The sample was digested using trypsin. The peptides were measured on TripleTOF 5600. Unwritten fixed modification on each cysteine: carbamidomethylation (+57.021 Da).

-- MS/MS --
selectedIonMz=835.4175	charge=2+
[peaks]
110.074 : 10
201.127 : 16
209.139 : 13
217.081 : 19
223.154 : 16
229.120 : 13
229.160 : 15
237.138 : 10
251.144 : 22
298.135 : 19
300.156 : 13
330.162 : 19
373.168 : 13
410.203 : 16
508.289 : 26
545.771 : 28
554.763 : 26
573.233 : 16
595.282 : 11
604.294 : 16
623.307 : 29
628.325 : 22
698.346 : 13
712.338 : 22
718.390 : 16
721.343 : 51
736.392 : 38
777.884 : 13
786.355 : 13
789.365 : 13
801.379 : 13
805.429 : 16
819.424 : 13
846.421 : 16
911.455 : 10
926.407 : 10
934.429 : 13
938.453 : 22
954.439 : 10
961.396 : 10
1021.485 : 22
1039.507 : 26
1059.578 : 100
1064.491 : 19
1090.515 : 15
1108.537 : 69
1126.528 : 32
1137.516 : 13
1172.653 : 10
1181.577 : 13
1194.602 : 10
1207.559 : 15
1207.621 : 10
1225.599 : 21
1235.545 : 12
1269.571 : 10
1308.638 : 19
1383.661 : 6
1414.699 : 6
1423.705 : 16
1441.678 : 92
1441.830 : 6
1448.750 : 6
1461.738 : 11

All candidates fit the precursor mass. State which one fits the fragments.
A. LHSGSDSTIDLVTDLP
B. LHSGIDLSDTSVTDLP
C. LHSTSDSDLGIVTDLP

B, peptide LHSGIDLSDTSVTDLP. Matched b and y fragment ions: 5 for A, 11 for B and 5 for C.

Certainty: confident, 99%
Fragment annotation: y9 at 934.429, b5 at 508.289, b6 at 623.307, b7 at 736.392, b9 at 938.453, b10 at 1039.507, b11 at 1126.528, b12 at 1225.599, b14 at 1441.678, b14^2+ at 721.343, b15^2+ at 777.884, b7-H2O at 718.390, b8-H2O at 805.429, b10-H2O at 1021.485, b11-H2O at 1108.537, b11-H2O^2+ at 554.763, b12-H2O^2+ at 604.294, b13-H2O at 1308.638, b14-H2O^2+ at 712.338, a2 at 223.154, internal DT at 217.081, internal TDL at 330.162, internal SGID at 373.168, Imm-H at 110.074